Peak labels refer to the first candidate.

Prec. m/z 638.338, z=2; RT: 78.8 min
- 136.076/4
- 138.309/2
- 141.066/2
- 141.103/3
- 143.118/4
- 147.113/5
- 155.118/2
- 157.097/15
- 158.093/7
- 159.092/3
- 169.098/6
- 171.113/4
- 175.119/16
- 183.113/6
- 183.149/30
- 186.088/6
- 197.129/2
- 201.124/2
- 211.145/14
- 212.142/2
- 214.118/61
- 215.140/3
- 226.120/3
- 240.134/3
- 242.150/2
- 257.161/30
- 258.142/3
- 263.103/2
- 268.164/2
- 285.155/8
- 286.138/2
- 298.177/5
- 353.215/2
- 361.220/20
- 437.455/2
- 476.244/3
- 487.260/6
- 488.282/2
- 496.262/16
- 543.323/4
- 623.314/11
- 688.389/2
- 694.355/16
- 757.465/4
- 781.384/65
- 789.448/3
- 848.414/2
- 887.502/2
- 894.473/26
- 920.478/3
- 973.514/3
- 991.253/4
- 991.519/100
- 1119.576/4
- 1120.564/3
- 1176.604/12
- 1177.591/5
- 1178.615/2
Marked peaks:
175.119  y(1) +R
361.220  y(3) +SV
476.244  y(4) +D
623.314  y(5) +F
694.355  y(6) +A
781.384  y(7) +S
894.473  y(8) +L
991.519  y(9) +P
496.262  y(9)^2
1119.576  y(11) +GA
1176.604  y(12) +G
157.097  b(2) +VG
214.118  b(3) +G
285.155  b(4) +A
158.093  y(1)-NH3
257.161  y(2)-NH3
973.514  y(9)-H2O
487.260  y(9)-H2O^2
141.103  internal AP-CO
169.098  internal AP
183.113  internal LS-H2O
183.149  internal PL-CO
186.088  internal GGA
201.124  internal LS
211.145  internal PL
226.120  internal GAP
263.103  internal FD
298.177  internal PLS
Suggested sequence: VGGAPLSAFDSVR - confident
Formula: C56H90N16O18
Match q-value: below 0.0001
Protein match: DNA ligase (ligA, Q1LNG5)
Position in protein: 78-90
Species: Cupriavidus metallidurans
Neutral mass: 1274.661 Da

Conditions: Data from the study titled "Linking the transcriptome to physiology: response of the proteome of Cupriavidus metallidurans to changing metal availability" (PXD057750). This sample is of Cupriavidus metallidurans CH34 origin. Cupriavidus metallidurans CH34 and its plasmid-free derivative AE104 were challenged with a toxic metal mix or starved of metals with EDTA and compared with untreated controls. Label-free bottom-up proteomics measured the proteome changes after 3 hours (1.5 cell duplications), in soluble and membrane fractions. Recorded for this sample: medium: Tris-buffered mineral salt medium with sodium gluconate. Cleavage enzyme: trypsin. The peptide ions were fragmented by HCD; the mass spectrometer was Orbitrap Exploris 480.